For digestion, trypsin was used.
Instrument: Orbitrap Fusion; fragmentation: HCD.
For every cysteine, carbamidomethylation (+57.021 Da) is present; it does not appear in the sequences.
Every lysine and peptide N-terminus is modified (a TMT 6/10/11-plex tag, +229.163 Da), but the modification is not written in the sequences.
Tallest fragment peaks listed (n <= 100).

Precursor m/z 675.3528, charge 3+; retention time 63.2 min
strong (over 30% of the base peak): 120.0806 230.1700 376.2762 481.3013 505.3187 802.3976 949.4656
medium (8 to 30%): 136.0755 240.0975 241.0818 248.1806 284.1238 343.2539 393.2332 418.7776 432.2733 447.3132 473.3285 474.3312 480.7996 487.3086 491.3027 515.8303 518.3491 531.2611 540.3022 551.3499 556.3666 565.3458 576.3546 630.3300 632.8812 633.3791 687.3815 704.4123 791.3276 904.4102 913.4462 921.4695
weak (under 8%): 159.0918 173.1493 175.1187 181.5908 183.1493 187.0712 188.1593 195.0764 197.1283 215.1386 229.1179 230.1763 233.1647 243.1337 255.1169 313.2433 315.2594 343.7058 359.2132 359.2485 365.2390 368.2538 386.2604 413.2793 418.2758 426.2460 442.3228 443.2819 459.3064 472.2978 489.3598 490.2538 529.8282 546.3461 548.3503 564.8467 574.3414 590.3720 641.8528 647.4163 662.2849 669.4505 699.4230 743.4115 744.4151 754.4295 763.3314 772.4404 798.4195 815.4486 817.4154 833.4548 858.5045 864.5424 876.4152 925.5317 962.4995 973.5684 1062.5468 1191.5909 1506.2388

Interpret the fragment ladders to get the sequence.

Charge 3+ and m/z 675.3528 put the neutral mass of the precursor at 2023.037 Da.

Starting from water plus a proton (19.018), the y series reads from the C-terminus:
y1 376.2762: +357.2584 = K(+229.16)
y2 505.3187: +129.0425 = E
y3 576.3546: +71.0359 = A
y4 704.4123: +128.0577 = Q
y5 833.4548: +129.0425 = E
y6 962.4995: +129.0447 = E
Gap from the last y ion to MH+: 1061.54 = residues left unassigned

b series, read from the N-terminus, starting from a proton (1.007):
b1 393.2332: +392.2259 = Y with the terminal +229.16
b2 540.3022: +147.0690 = F
b4 802.3976: +262.0954 = a mass that would fit D + F, or M + M
b5 949.4656: +147.0680 = F
b6 1062.5468: +113.0812 = L/I
b7 1191.5909: +129.0441 = E

Partial sequence: YF[gap 262.0954]FLEEQAEK. Leu and Ile weigh the same, so both are written L.

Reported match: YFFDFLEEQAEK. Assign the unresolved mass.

262.0954 Da is FD, whose residues add up to 262.095.
Its calculated mass is 2023.034 Da, and the precursor gives 2023.037.

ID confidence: very strong, 99%
Fragment ions:
* 120.08 = imm. F
* 136.08 = imm. Y
* 230.17 = whole tag
* 343.71 = y4-H2O++
* 359.25 = y1-NH3
* 365.24 = a1
* 376.28 = y1
* 393.23 = b1
* 487.31 = y2-H2O
* 505.32 = y2
* 540.30 = b2
* 576.35 = y3
* 704.41 = y4
* 802.40 = b4
* 815.45 = y5-H2O
* 833.45 = y5
* 921.47 = a5
* 949.47 = b5
* 962.50 = y6
* 1062.55 = b6
* 1191.59 = b7